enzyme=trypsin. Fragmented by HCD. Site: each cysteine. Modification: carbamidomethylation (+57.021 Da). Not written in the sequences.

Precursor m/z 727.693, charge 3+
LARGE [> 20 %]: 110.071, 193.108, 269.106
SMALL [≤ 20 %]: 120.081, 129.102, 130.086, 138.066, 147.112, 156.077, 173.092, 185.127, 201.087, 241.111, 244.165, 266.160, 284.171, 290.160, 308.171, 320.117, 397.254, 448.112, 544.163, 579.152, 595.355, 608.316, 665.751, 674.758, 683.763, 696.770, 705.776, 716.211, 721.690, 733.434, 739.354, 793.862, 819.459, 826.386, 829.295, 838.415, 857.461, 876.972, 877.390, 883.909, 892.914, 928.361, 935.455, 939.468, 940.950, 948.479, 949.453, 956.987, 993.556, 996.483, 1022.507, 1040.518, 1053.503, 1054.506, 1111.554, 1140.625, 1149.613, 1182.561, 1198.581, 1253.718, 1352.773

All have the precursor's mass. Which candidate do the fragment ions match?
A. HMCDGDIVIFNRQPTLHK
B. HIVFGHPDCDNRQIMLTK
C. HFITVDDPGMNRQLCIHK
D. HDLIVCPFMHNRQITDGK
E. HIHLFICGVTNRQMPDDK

A; HMCDGDIVIFNRQPTLHK. Matches among the b and y ions: 21 for A, 3 for B, 6 for C, 2 for D and 2 for E.

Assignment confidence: 0.99
Assigned peaks:
147.112 y1
284.171 y2
397.254 y3
595.355 y5
993.556 y8
1140.625 y9
1253.718 y10
1352.773 y11
733.434 y12²⁺
819.459 y14²⁺
876.972 y15²⁺
956.987 y16²⁺
1022.507 y17²⁺
269.106 b2
544.163 b4
716.211 b6
829.295 b7
928.361 b8
793.862 b13²⁺
892.914 b15²⁺
949.453 b16²⁺
129.102 y1-H2O
130.086 y1-NH3
266.160 y2-H2O
948.479 y16-NH3²⁺
883.909 b15-H2O²⁺
241.111 a2
721.690 precursor-H2O³⁺
448.112 internal-CDGD
110.071 immonium H
120.081 immonium F